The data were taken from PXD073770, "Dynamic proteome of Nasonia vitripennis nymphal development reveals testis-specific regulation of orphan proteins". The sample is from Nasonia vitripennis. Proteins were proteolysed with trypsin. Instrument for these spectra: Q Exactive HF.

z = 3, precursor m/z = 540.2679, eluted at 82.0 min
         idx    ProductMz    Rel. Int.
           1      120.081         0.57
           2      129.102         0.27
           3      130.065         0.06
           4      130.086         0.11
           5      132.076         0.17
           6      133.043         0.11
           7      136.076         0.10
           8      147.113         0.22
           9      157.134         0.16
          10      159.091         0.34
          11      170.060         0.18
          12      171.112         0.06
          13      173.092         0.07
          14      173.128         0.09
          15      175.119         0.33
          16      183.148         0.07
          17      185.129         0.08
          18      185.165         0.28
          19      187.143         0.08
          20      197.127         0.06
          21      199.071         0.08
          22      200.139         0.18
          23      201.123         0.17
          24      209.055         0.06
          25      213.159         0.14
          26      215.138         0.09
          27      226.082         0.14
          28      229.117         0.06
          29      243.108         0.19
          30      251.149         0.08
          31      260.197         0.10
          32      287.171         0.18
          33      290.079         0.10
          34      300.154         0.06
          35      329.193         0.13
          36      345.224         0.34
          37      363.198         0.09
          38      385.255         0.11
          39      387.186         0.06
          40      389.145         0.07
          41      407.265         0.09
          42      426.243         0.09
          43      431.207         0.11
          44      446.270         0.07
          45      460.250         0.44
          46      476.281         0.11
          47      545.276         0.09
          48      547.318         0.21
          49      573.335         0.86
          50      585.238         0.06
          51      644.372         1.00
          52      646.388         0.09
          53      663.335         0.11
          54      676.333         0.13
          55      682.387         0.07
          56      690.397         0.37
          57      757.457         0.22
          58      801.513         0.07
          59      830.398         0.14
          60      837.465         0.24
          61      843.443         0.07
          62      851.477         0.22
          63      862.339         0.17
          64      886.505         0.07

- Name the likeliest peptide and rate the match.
  WSDLAC[Carbamidomethyl]EIALDAVR (near certain)

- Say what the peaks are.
  y6 = 644.37 | y5 = 573.34 | y4 = 460.25 | y3 = 345.22 | immonium W = 159.09 | y1 = 175.12 | y7 = 757.46 | y5++ = 287.17 | b7 = 862.34 | immonium C(cam) = 133.04 | y8 = 886.51 | b3 = 389.15 | internal-SDLA = 387.19 | internal-DLA = 300.15

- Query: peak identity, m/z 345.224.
  m/z 345.224 is labelled y3, which refers to the last 3 residues (AVR), charge 1+.